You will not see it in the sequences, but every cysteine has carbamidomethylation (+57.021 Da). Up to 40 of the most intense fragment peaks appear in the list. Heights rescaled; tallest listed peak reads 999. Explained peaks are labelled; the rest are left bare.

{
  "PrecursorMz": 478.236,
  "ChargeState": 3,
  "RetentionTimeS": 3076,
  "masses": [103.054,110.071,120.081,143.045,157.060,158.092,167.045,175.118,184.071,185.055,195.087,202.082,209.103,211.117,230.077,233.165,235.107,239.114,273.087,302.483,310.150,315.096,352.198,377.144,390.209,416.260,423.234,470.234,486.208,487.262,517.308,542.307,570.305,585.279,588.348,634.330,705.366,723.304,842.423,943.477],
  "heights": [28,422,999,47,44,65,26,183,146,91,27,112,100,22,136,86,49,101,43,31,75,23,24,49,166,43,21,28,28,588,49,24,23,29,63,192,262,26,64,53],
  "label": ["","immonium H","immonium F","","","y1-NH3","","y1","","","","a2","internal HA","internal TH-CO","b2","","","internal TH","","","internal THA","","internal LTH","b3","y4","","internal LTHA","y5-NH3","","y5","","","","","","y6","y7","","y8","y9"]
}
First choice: NDFLTHAFPGSAR
Assignment confidence: almost certain, 99%
Modified residues: none
Elemental formula: C64H93N19O19
Bonds covered: 9 of 12
Precursor neutral mass: 1431.686 Da
Probably co-isolated: HYNAVIFATGAIR [z=3] - y4 at 416.260 | b4 at 486.208 | y5 at 517.308 | b5 at 585.279 | y6 at 588.348

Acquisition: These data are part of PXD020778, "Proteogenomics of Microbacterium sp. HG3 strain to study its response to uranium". The analysed material came from Microbacterium sp. Sample conditions: strain: HG3. Digested with trypsin. Instrument | Q Exactive HF.